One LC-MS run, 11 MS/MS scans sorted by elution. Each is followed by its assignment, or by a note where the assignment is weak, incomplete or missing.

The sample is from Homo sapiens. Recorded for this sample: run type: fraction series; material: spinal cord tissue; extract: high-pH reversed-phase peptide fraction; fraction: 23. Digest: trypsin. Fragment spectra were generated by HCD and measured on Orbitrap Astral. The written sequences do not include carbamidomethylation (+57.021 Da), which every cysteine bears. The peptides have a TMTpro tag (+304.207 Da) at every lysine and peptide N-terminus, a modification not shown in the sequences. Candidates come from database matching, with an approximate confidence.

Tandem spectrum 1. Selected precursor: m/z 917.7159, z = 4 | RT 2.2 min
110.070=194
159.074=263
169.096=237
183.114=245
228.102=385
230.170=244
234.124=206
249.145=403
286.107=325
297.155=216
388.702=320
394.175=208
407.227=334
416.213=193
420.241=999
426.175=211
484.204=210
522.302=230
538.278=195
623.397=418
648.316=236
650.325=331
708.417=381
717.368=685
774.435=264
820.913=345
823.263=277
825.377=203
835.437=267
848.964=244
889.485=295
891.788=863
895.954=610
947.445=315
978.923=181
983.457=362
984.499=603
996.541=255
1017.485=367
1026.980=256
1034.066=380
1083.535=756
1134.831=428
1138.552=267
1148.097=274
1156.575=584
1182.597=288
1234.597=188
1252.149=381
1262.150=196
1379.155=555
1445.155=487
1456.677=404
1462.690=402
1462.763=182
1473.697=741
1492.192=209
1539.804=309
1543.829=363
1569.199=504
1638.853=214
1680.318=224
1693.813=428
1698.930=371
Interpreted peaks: y10²⁺ at 848.964, y15²⁺ at 1148.097, b1 at 420.241, b4 at 717.368, y7-NH3²⁺ at 538.278, y17-H2O²⁺ at 1252.149, b22-NH3²⁺ at 1456.677
Likeliest peptide: DPAEGDGAQPEETPRDGDKPEETQGK isolated at M+2
Match probability: 0.60
Other candidates: none

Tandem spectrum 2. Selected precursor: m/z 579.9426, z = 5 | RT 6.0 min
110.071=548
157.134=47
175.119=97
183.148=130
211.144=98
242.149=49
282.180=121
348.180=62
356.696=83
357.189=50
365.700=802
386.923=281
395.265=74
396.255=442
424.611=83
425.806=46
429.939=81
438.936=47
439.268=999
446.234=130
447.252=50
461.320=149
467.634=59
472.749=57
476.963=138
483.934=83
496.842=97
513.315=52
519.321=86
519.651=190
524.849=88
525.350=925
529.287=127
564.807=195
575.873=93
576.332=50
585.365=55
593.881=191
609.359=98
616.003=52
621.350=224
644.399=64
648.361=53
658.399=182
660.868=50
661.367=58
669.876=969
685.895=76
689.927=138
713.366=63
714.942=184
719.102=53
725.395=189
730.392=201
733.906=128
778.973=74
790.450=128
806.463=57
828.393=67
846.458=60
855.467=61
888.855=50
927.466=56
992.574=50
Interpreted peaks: y1 at 175.119, y4 at 446.234, y6 at 730.392, y6²⁺ at 365.700, y8²⁺ at 472.749, y9²⁺ at 529.287, y10²⁺ at 564.807, y11²⁺ at 621.350, y12²⁺ at 669.876, y13²⁺ at 733.906, y14²⁺ at 790.450, y16³⁺ at 616.003, b2²⁺ at 425.806, b3²⁺ at 461.320, b4²⁺ at 496.842, b5²⁺ at 525.350, b6²⁺ at 593.881, b6³⁺ at 396.255, b7²⁺ at 658.399, b7³⁺ at 439.268, b8²⁺ at 714.942, b8³⁺ at 476.963, b9²⁺ at 778.973, b9³⁺ at 519.651, y6-NH3 at 713.366, y6-H2O²⁺ at 356.696, y6-NH3²⁺ at 357.189, y7-NH3 at 828.393, y8-NH3 at 927.466, y12-H2O²⁺ at 660.868, y12-NH3²⁺ at 661.367, y13-NH3²⁺ at 725.395, y15-NH3²⁺ at 846.458, b6-NH3²⁺ at 585.365, p-NH3⁵⁺ at 576.332, int(PL-CO) at 183.148, int(PL) at 211.144, int(LQ) at 242.149, int(PLA) at 282.180, int(PLAI) at 395.265, int(PLAIVD) at 609.359, Imm-H at 110.071
Likeliest peptide: KLAAGHELQPLAIVDQRPSSR isolated at M+1
Match probability: 0.99
Other candidates: none
Formula: C115[13C]14H218N34[15N]4O36
Calculated monoisotopic mass: 2893.6747 Da

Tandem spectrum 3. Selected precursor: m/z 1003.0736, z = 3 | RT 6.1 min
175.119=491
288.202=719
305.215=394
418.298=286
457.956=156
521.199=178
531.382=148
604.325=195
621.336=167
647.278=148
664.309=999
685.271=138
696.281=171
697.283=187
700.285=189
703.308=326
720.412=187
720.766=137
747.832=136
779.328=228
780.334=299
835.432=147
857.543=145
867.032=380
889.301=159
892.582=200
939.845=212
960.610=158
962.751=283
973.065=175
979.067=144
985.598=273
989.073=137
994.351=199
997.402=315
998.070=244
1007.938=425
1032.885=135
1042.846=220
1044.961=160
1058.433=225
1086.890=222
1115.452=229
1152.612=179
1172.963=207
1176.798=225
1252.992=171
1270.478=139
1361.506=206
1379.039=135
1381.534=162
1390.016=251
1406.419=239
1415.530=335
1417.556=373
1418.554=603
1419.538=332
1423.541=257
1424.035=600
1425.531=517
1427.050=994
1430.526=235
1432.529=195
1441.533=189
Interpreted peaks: y1 at 175.119, y2 at 288.202, y5 at 664.309, y6 at 779.328, y12 at 1417.556, y16²⁺ at 994.351, y18²⁺ at 1086.890, b3 at 621.336, b4 at 720.412, b5 at 835.432, y5-NH3 at 647.278, y12-H2O²⁺ at 700.285, p-NH3³⁺ at 997.402, tag ion at 305.215, y12 13C at 1418.554
Likeliest peptide: GVCVDGQCICDSEYSGDDCSELR with a sodium ion in place of a proton (+21.982 Da); the site is not settled
Match probability: 0.40
Other candidates: none

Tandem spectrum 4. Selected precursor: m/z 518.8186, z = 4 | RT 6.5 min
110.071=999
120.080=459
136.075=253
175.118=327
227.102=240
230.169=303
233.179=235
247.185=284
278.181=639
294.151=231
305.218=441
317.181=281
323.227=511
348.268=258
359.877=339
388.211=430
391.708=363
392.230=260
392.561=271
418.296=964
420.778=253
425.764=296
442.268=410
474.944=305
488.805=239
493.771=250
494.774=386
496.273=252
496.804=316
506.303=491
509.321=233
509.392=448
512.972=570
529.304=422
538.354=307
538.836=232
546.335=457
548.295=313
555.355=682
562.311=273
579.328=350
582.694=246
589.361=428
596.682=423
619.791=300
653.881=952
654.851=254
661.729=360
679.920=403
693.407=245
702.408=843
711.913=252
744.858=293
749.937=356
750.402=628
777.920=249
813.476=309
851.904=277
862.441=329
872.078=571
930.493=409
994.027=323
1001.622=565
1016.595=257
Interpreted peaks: y6²⁺ at 538.836, y7²⁺ at 589.361, y8²⁺ at 653.881, y9²⁺ at 702.408, y10³⁺ at 506.303, b1 at 418.296, b2 at 555.355, b2²⁺ at 278.181, y9-H2O²⁺ at 693.407, y10-H2O²⁺ at 749.937, Imm-H at 110.071
Likeliest peptide: IHLPETVEQLRK isolated at M+1
Match probability: 0.99
Other candidates: none
Formula: C81[13C]14H161N21[15N]4O25
Calculated monoisotopic mass: 2070.2447 Da

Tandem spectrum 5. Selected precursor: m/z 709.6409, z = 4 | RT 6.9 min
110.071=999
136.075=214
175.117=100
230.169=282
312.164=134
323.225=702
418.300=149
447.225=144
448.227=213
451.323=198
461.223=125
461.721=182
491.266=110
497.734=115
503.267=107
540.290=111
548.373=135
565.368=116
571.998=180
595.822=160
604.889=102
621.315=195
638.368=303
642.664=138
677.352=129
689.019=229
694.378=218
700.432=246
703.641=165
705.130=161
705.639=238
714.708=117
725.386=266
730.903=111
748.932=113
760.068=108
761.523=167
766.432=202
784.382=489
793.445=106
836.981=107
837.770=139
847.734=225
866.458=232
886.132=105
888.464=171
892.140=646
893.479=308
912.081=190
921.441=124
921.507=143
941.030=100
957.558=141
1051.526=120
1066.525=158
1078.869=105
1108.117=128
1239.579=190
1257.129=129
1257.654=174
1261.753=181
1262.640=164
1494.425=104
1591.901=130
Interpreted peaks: y1 at 451.323, y2 at 548.373, y11²⁺ at 766.432, b1 at 418.300, b2 at 565.368, b8²⁺ at 595.822, b14²⁺ at 921.507, a3 at 700.432, p-NH3⁴⁺ at 705.130, Imm-H at 110.071, Imm-Y at 136.075
Likeliest peptide: LFYHGPGNLGIRPDQTSEPK isolated at M+1
Match probability: 0.85
Other candidates: none
Formula: C116[13C]14H202N30[15N]4O36
Calculated monoisotopic mass: 2833.5372 Da

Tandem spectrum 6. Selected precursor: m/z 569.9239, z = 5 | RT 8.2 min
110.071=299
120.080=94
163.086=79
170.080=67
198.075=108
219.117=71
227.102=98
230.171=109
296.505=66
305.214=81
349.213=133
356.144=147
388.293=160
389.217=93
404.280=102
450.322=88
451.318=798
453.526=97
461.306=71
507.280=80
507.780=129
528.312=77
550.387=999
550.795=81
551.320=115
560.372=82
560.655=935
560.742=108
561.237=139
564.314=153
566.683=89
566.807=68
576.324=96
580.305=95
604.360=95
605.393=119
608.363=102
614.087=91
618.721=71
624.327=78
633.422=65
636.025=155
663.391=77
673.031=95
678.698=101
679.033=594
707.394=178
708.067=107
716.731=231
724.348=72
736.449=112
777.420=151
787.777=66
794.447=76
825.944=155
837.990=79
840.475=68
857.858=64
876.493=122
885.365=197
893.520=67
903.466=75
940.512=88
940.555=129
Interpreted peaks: y1 at 451.318, y2 at 550.387, y3²⁺ at 349.213, b1 at 404.280, b2 at 564.314, b3 at 663.391, b4 at 777.420, b5 at 876.493, b6²⁺ at 507.280, b7²⁺ at 550.795, b8²⁺ at 624.327, b9²⁺ at 840.475, b9³⁺ at 560.655, b11³⁺ at 636.025, b12³⁺ at 679.033, b13³⁺ at 716.731, y3-CH4SO at 633.422, int(PE) at 227.102, int(PEE) at 356.144, Imm-H at 110.071, Imm-F at 120.080, tag ion at 305.214, b6²⁺ 13C at 507.780
Likeliest peptide: VCVNVHSFKPEELM[Oxidation]VK isolated at M+1
Match probability: 0.95
Other candidates: VCVNVHSFKP[Oxidation]EELMVK isolated at M+1 (0.05)
Localization is not certain.
Formula: C109[13C]21H213N25[15N]6O34S2
Calculated monoisotopic mass: 2843.5859 Da

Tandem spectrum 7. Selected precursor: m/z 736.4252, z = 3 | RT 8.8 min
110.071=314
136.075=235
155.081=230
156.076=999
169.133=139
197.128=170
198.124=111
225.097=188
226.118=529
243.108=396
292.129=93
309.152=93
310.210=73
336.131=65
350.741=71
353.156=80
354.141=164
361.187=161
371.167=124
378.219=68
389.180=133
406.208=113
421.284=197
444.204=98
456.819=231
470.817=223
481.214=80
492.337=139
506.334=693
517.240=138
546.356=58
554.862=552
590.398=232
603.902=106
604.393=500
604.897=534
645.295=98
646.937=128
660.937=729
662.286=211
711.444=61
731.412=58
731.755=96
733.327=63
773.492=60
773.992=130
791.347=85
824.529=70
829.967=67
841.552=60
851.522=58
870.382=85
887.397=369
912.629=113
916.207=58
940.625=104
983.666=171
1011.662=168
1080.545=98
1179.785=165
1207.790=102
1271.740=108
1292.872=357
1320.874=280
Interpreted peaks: y1 at 156.076, y2 at 243.108, y3 at 371.167, y5 at 662.286, y6 at 733.327, y8 at 887.397, y8²⁺ at 444.204, b5 at 841.552, b5²⁺ at 421.284, b6 at 940.625, b6²⁺ at 470.817, b7 at 1011.662, b7²⁺ at 506.334, b8²⁺ at 554.862, b9 at 1207.790, b9²⁺ at 604.393, b10 at 1320.874, b10²⁺ at 660.937, b13²⁺ at 773.492, y2-H2O at 225.097, y3-H2O at 353.156, y3-NH3 at 354.141, y4-H2O at 481.214, y8-NH3 at 870.382, b4-NH3 at 711.444, b5-NH3 at 824.529, a6 at 912.629, a7 at 983.666, a9 at 1179.785, a10 at 1292.872, int(PG) at 155.081, int(PV-CO) at 169.133, int(PV) at 197.128, int(PGA) at 226.118, int(YQ) at 292.129, int(PVL) at 310.210, int(PGAY) at 389.180, int(PGAYQ) at 517.240, int(PGAYQQ) at 645.295, Imm-H at 110.071, Imm-Y at 136.075, b9²⁺ 13C at 604.897
Likeliest peptide: RPGIIVAPVLPGAYQQSH
Match probability: 0.99
Other candidates: none
Formula: C95[13C]7H164N26[15N]2O26
Calculated monoisotopic mass: 2206.2547 Da

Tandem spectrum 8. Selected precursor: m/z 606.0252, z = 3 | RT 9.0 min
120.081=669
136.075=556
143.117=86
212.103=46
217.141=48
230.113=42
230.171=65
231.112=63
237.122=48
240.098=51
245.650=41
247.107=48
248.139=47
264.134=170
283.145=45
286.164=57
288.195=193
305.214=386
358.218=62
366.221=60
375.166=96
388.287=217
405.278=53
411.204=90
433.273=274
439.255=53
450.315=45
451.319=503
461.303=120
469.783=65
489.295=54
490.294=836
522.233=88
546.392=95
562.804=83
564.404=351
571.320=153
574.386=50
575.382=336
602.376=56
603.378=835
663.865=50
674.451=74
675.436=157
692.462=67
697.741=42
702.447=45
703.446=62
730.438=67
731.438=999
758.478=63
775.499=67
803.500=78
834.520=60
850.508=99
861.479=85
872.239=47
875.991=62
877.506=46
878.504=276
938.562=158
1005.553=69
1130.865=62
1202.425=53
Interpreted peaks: y1 at 451.319, y2 at 564.404, y3 at 692.462, y4 at 775.499, y5 at 938.562, y5²⁺ at 469.783, b1 at 433.273, b2 at 490.294, b3 at 603.378, b4 at 731.438, b5 at 878.504, y2-H2O at 546.392, y3-H2O at 674.451, y3-NH3 at 675.436, y4-NH3 at 758.478, b5-NH3 at 861.479, a1 at 405.278, a3 at 575.382, a4 at 703.446, a5 at 850.508, int(T[Dehydrated]Q) at 212.103, int(YT[Dehydrated]) at 247.107, int(YT[Dehydrated]Q) at 375.166, int(QFYT[Dehydrated]) at 522.233, Imm-F at 120.081, Imm-Y at 136.075, tag ion at 305.214
Likeliest peptide: QGIQFYT[Dehydrated]QLK
Match probability: 0.90
Other candidates: none
Formula: C73[13C]14H136N16[15N]4O21
Calculated monoisotopic mass: 1815.0540 Da

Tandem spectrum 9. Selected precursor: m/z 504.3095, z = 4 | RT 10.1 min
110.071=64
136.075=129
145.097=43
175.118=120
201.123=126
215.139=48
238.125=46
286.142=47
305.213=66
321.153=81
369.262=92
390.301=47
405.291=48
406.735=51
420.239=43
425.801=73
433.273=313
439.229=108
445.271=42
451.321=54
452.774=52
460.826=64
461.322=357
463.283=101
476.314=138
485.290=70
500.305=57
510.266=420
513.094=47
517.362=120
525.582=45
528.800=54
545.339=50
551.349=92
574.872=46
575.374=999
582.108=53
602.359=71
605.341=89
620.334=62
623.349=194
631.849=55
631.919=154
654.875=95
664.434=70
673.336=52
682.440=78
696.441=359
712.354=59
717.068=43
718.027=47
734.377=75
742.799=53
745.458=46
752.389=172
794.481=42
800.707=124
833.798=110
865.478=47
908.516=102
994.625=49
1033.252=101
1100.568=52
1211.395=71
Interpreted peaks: y1 at 175.118, y3 at 439.229, y4 at 510.266, y5 at 623.349, y6 at 752.389, y7 at 865.478, b1²⁺ at 369.262, b2²⁺ at 425.801, b3²⁺ at 461.322, b5²⁺ at 575.374, b6²⁺ at 631.919, b7²⁺ at 696.441, y2-NH3 at 321.153, y5-H2O at 605.341, y6-H2O at 734.377, Imm-Y at 136.075, tag ion at 305.213
Likeliest peptide: KLALDIEIATYR
Match probability: 0.70
Other candidates: KLALDLEIATYR (0.25)
These differ only by I and L, which have the same mass.

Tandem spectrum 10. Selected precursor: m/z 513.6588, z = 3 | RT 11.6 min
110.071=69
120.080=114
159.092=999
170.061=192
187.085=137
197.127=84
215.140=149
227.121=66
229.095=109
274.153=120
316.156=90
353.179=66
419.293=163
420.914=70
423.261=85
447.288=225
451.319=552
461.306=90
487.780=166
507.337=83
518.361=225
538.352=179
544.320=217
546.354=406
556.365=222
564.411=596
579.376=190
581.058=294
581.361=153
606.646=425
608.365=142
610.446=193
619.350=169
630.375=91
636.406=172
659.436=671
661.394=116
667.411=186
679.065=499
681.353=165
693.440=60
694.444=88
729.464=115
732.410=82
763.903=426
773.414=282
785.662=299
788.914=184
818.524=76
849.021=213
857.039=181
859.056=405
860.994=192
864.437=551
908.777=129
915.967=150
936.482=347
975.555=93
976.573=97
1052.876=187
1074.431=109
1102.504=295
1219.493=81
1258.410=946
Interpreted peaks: y1 at 451.319, y2 at 564.411, y3 at 693.440, b2 at 447.288, b3 at 546.354, b4 at 659.436, a2 at 419.293, a3 at 518.361, Imm-W at 159.092, y3 13C at 694.444
Likeliest peptide: AAVLWELK isolated at M+1
Match probability: 0.99
Other candidates: none
Formula: C61[13C]14H122N12[15N]4O17
Calculated monoisotopic mass: 1536.9525 Da

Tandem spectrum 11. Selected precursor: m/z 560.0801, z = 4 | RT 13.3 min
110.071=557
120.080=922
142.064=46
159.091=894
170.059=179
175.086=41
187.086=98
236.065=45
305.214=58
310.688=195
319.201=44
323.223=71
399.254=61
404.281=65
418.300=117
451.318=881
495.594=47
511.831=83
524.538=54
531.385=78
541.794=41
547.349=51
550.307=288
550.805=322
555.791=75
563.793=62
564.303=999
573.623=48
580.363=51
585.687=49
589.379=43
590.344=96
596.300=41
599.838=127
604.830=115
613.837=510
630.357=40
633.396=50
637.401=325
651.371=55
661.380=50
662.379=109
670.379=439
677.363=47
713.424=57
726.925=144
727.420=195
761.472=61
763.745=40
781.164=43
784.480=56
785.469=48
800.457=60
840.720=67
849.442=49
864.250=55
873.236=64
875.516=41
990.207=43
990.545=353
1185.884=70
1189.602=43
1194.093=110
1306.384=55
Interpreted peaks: y1 at 451.318, y2 at 637.401, y2²⁺ at 319.201, y3 at 784.480, b1 at 418.300, b2 at 531.385, b4 at 761.472, b5 at 875.516, b6 at 990.545, b7²⁺ at 564.303, b8²⁺ at 613.837, b9²⁺ at 670.379, b10²⁺ at 726.925, b11²⁺ at 800.457, y2-NH3²⁺ at 310.688, b7-NH3²⁺ at 555.791, b8-H2O²⁺ at 604.830, b9-H2O²⁺ at 661.380, Imm-H at 110.071, Imm-F at 120.080, Imm-W at 159.091, tag ion at 305.214, b10²⁺ 13C at 727.420
Likeliest peptide: IITENDHVLLFWK isolated at M+1
Match probability: 0.99
Other candidates: none
Formula: C94[13C]14H168N20[15N]4O26
Calculated monoisotopic mass: 2235.2913 Da